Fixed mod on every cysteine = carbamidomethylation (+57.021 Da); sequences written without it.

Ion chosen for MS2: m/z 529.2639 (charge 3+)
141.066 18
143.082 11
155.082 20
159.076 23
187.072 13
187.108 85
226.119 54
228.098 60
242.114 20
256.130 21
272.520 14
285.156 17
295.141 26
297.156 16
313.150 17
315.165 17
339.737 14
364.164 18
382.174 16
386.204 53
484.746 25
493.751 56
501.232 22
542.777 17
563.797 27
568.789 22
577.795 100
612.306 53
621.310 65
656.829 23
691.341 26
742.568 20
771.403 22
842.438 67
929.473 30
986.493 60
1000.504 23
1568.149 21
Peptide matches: {"ADKADKAAASGPASASAP": "confident"}
Mods: none
Theoretical neutral mass: 1584.7744 Da
Mass error: -2.8 ppm
Intensity explained: 76%
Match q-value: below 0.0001
Measured neutral mass: 1584.770 Da
Order not shown by the fragments: A1-D2, K6-A8, P12-A13, A17-P18
Peak annotations: 143.08 is AA internal | 155.08 is GP internal | 159.08 is a2 | 187.07 is b2 | 187.11 is y2 | 226.12 is GPA internal | 242.11 is b5-H2O^2 | 256.13 is y3-H2O | 297.16 is b3-H2O | 313.15 is ASGP internal | 315.17 is b3 | 386.20 is b4 | 484.75 is b11-H2O^2 | 493.75 is b11^2 | 501.23 is b5 | 568.79 is b13-H2O^2 | 577.80 is b13^2 | 612.31 is b6-NH3 | 621.31 is b14^2 | 656.83 is b15^2 | 691.34 is b16-H2O^2 | 771.40 is b8 | 842.44 is b9 | 929.47 is b10 | 986.49 is b11

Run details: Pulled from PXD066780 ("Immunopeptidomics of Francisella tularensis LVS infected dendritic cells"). MHC-II (I-Ab) complexes were immunoprecipitated with Y-3P antibody, acid-eluted and cleaned by SCX and C18 solid-phase extraction. Bacterial pellets were lysed in SDC and digested with Lys-C/trypsin. Nano-LC C18 reversed phase with positive-mode HCD DDA on a Q Exactive. Digestion protocol: none (no protease). The instrument used was Q Exactive.